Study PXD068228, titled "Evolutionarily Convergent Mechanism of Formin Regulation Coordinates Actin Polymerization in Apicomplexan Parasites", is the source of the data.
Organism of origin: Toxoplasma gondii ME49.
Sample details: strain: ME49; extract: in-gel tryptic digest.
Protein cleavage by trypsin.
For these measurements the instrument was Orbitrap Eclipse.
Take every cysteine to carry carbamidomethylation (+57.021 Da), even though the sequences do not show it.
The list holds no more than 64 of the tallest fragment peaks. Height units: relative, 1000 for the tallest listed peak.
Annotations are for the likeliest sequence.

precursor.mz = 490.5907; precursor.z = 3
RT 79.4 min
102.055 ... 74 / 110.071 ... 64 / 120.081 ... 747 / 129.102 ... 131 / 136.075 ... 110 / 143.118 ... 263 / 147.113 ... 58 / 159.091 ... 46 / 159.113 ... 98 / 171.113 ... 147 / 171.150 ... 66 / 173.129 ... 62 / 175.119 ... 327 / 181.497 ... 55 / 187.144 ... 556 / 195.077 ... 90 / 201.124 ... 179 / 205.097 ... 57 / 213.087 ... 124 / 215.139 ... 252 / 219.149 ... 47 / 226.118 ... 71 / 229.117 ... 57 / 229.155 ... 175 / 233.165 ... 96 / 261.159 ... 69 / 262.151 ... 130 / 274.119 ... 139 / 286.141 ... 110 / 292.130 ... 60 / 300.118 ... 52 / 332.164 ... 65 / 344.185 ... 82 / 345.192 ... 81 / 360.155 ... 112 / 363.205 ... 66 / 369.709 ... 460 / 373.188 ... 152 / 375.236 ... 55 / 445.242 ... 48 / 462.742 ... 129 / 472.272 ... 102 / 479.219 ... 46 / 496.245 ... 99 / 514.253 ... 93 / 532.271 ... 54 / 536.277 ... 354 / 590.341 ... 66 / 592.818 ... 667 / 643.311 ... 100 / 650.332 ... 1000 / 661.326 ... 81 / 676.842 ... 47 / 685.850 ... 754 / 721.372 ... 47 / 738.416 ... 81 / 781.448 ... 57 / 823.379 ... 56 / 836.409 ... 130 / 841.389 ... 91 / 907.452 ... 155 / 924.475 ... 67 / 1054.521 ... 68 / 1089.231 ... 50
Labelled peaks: Imm-F = 120.08, Imm-Y = 136.08, a2 = 143.12, b2 = 171.11, y1 = 175.12, DL-CO internal = 201.12, DL internal = 229.12, LF-CO internal = 233.17, LF internal = 261.16, b3 = 286.14, y5(2+) = 369.71, y7(2+) = 462.74, y8(2+) = 536.28, y4-NH3 = 590.34, y9(2+) = 592.82, y10(2+) = 650.33, y11-H2O(2+) = 676.84, y11(2+) = 685.85, y5 = 738.42, y6-NH3 = 836.41, y7-NH3 = 907.45, y7 = 924.48, y8-NH3 = 1054.52
Interpretation: VADLFADMYLRR 0.99
Mods: none
Chemical formula: C66H104N18O18S
Calculated monoisotopic mass: 1468.7497 Da
Precursor mass error: +0.4 ppm
Backbone bonds with an ion: 7 of 11
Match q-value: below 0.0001
From protein: Rhoptry neck protein RON3 (RON3, S8EX30)
Neutral mass: 1468.750 Da